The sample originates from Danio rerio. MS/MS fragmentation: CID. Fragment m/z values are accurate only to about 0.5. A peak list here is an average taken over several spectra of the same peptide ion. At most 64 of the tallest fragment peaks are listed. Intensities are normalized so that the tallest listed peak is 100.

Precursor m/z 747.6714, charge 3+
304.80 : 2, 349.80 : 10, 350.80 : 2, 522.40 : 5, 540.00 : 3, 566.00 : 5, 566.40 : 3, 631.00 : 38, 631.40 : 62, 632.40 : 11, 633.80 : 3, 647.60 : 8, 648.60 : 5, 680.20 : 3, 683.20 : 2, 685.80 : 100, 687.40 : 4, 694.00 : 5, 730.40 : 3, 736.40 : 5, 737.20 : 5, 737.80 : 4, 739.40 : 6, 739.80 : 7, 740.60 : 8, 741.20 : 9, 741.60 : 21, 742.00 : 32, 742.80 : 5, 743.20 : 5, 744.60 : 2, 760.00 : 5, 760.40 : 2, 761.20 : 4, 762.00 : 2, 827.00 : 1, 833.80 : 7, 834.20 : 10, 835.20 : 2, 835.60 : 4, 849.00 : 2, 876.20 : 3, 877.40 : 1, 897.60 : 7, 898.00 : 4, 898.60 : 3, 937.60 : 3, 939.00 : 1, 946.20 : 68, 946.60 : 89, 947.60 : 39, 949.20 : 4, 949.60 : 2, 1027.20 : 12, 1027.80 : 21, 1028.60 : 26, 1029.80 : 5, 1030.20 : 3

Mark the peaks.
ion	m/z
y6	760.40
y10(2+)	566.40
y14(2+)	834.20
y15(2+)	898.00
y16(2+)	946.60
y16(3+)	631.40
y17(2+)	1027.80
y17(3+)	685.80
y13(2+) or b13(2+)	741.20

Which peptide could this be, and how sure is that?
GEYPQWDAYSGNLGYHVER, probability 99%

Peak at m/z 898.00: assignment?
Ion: y15(2+). m/z: 898.00. Corresponds to the last 15 residues (QWDAYSGNLGYHVER), charge 2+.